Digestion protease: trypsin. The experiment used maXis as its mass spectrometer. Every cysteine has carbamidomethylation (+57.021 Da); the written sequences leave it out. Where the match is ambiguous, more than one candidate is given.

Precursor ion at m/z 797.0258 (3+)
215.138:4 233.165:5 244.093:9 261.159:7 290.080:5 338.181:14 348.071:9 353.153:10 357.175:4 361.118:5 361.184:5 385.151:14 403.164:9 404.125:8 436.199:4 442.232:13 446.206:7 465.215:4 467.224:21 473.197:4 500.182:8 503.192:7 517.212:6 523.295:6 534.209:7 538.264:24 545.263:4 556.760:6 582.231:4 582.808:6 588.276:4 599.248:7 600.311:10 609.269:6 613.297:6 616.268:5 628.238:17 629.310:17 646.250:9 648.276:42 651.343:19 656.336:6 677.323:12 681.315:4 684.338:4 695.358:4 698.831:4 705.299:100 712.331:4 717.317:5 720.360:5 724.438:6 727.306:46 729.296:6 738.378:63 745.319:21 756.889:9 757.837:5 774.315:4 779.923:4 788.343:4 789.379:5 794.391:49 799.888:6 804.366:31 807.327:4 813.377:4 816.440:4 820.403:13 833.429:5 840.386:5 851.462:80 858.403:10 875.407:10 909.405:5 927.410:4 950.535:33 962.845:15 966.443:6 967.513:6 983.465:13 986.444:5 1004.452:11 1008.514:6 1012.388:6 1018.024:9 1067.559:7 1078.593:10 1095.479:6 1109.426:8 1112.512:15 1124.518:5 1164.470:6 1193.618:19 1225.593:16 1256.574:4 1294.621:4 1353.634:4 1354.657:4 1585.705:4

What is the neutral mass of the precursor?
Result 2388.056 Da; calc: (m/z − 1.00728) × 3.

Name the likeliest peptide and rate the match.
YMVANQLYELCEAVGPDCTR, probability 0.99

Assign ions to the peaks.
353.15 y6++, 357.18 int(EAVG), 361.12 int(CEA), 403.16 int(ELC), 436.20 y3, 465.22 b4, 648.28 y5, 705.30 y6, 804.37 y7, 820.40 b7, 875.41 y8, 966.44 b8-NH3, 983.47 b8, 986.44 y9-H2O, 1004.45 y9, 1095.48 b9-NH3, 1112.51 b9, 1164.47 y10, 1225.59 b10, 1585.71 b13

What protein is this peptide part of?
Serine/threonine-protein phosphatase 2A 65 kDa regulatory subunit A alpha isoform (PP2AA1, Q38845), residues 259 to 278.

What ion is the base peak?
m/z 705.299 represents y6, namely the last 6 residues (GPDCTR), charge 1+.

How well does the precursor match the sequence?
Theoretical m/z 797.0256; mass error +0.3 ppm.